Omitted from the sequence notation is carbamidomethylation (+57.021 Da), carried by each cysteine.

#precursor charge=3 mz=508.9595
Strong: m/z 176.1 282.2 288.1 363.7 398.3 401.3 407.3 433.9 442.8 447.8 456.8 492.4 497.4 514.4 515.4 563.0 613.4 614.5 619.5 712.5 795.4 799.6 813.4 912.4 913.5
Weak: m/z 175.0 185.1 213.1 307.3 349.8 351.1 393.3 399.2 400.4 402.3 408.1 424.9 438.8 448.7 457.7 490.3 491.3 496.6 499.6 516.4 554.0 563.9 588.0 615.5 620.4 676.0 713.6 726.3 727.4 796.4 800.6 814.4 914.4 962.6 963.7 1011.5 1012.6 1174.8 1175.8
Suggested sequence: QQVIATATVYFKR
Assignment confidence: 45%
Next best: YSRHRLVPLLDR (20%)
Identified fragments, assuming the first: 175.0 = y1, 307.3 = y4^2, 398.3 = b8-18^2 or y6-18^2, 407.3 = y6^2 or b8^2, 433.9 = y7-18^2, 442.8 = y7^2, 447.8 = b9-18^2, 456.8 = b9^2, 613.4 = y4, 614.5 = y4+i, 676.0 = b12^2, 712.5 = y5 or b7, 795.4 = b8-18 or y6-18, 813.4 = y6 or b8, 912.4 = b9, 913.5 = b9+i

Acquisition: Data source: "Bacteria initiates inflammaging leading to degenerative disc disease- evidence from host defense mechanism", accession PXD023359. The material is from Homo sapiens. Peptides were generated by digestion with trypsin. Run on LTQ Orbitrap Velos, fragmented with CID. Fragment masses are of low resolution, good to about 0.5 m/z.